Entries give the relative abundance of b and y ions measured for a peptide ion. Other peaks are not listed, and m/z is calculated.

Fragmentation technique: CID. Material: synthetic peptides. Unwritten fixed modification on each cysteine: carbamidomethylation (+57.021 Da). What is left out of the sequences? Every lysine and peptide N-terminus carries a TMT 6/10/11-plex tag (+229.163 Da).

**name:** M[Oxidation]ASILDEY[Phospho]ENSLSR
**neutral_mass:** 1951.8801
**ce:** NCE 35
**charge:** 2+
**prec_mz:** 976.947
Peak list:
375.235:60 <y3>
377.206:150 <b1>
448.243:200 <b2>
462.267:90 <y4>
474.695:20 <y7++>
535.275:150 <b3>
539.216:20 <y8++>
576.310:210 <y5>
648.359:300 <b4>
705.353:110 <y6>
753.330:10 <y12++>
761.443:360 <b5>
788.848:60 <y13++>
876.470:1000 <b6>
948.382:430 <y7>
1005.512:170 <b7>
1077.425:830 <y8>
1192.452:650 <y9>
1248.542:60 <b8>
1305.536:630 <y10>
1377.585:140 <b9>
1418.620:150 <y11>
1491.628:70 <b10>
1505.652:310 <y12>
1576.689:250 <y13>
1578.660:80 <b11>
1691.744:30 <b12>
1778.776:50 <b13>

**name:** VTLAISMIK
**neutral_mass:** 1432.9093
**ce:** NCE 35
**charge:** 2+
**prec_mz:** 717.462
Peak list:
329.239:337 <b1>
376.276:587 <y1>
430.286:312 <b2>
489.360:400 <y2>
543.370:488 <b3>
614.407:1000 <b4>
620.400:325 <y3>
707.432:725 <y4>
727.492:538 <b5>
814.524:312 <b6>
820.516:612 <y5>
891.553:638 <y6>
945.564:162 <b7>
1004.638:288 <y7>
1058.648:288 <b8>
1105.685:725 <y8>

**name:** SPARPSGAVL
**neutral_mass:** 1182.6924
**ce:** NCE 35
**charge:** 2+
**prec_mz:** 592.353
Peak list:
231.170:70 <y2>
317.202:450 <b1>
369.727:10 <b5++>
413.243:80 <b6++>
441.753:90 <b7++>
446.261:30 <y5>
477.272:560 <b8++>
485.292:90 <b3>
526.806:1000 <b9++>
543.314:140 <y6>
641.393:160 <b4>
699.415:30 <y7>
770.452:30 <y8>
867.505:1000 <y9>
882.500:20 <b7>
953.537:130 <b8>
1052.605:40 <b9>

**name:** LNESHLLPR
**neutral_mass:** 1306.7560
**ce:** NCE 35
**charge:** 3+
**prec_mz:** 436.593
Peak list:
175.119:50 <y1>
272.172:130 <y2>
318.203:420 <y5++>
343.254:30 <b1>
361.719:830 <y6++>
385.256:520 <y3>
405.719:500 <b5++>
426.240:20 <y7++>
457.297:80 <b2>
462.261:180 <b6++>
483.262:10 <y8++>
498.340:1000 <y4>
518.803:60 <b7++>
567.329:10 <b8++>
586.340:620 <b3>
635.399:130 <y5>
673.372:460 <b4>
722.431:20 <y6>
810.431:50 <b5>

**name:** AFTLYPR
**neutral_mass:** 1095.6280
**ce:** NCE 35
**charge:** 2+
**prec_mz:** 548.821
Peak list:
175.119:90 <y1>
272.172:120 <y2>
301.207:150 <b1>
435.235:60 <y3>
448.276:190 <b2>
649.367:170 <y5>
662.407:600 <b4>
796.435:410 <y6>
825.471:1000 <b5>
922.524:60 <b6>